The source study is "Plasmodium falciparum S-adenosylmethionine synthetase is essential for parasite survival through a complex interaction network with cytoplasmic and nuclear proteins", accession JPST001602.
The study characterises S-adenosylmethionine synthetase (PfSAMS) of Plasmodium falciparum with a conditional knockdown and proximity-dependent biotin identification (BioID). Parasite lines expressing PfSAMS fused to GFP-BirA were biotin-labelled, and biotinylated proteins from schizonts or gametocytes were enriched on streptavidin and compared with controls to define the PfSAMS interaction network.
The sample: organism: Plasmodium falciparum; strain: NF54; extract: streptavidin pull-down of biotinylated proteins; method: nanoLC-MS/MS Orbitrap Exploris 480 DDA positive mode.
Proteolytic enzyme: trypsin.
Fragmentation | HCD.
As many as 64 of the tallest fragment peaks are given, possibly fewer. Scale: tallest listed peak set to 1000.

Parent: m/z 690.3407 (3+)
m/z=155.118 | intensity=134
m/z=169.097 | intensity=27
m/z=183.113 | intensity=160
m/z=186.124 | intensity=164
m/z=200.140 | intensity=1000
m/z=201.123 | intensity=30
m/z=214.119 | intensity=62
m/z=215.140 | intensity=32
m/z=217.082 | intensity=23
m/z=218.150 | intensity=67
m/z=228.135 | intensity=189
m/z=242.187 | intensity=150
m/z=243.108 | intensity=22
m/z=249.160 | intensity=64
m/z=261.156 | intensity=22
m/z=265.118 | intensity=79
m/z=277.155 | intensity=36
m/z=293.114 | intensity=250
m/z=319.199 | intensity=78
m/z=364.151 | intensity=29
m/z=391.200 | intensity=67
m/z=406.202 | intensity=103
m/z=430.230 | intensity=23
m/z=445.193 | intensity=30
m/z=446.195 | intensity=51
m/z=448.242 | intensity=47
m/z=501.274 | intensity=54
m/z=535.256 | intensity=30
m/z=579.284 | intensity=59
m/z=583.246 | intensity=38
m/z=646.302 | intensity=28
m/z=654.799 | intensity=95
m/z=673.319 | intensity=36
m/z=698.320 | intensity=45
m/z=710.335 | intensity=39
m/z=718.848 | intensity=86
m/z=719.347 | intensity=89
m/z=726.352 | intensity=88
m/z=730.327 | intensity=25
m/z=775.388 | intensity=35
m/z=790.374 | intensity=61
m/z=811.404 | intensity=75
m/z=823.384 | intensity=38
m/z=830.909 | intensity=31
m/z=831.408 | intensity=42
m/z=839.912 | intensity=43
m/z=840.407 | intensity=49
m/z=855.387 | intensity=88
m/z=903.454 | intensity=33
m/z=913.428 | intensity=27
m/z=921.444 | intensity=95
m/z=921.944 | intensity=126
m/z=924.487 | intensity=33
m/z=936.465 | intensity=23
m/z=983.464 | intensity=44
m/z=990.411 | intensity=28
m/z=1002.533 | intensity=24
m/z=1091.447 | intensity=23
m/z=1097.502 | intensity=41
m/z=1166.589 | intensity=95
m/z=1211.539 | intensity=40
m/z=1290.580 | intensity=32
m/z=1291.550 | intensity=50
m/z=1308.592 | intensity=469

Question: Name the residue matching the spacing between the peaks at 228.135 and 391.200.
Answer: The peaks are 163.065 apart, matching tyrosine (Y) with residue mass 163.063.

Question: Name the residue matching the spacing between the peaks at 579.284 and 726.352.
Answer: The peaks are 147.068 apart, matching phenylalanine (F) with residue mass 147.068.

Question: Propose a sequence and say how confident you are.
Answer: NLYELKPNNQEFMETAK
Assignment confidence: 0.99

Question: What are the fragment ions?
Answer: {"200.140": "a2+", "201.123": "y2-NH3+", "218.150": "y2+", "228.135": "b2+", "242.187": "int(LK)", "243.108": "int(NQ)", "249.160": "int(LY-CO)", "265.118": "int(YE-CO)", "277.155": "int(LY)", "293.114": "int(YE)", "319.199": "y3+", "391.200": "b3+", "406.202": "int(LYE)", "430.230": "y4-H2O+", "448.242": "y4+", "579.284": "y5+", "583.246": "int(PNNQE)", "654.799": "y11++", "710.335": "y12-NH3++", "718.848": "y12++", "719.347": "y12++ isotope", "726.352": "y6+", "775.388": "y13++", "830.909": "y14-H2O++", "831.408": "y14-NH3++", "839.912": "y14++", "840.407": "y14++ isotope", "855.387": "y7+", "921.444": "y15++", "921.944": "y15++ isotope", "983.464": "y8+", "1097.502": "y9+", "1211.539": "y10+", "1290.580": "y11-H2O+", "1308.592": "y11+"}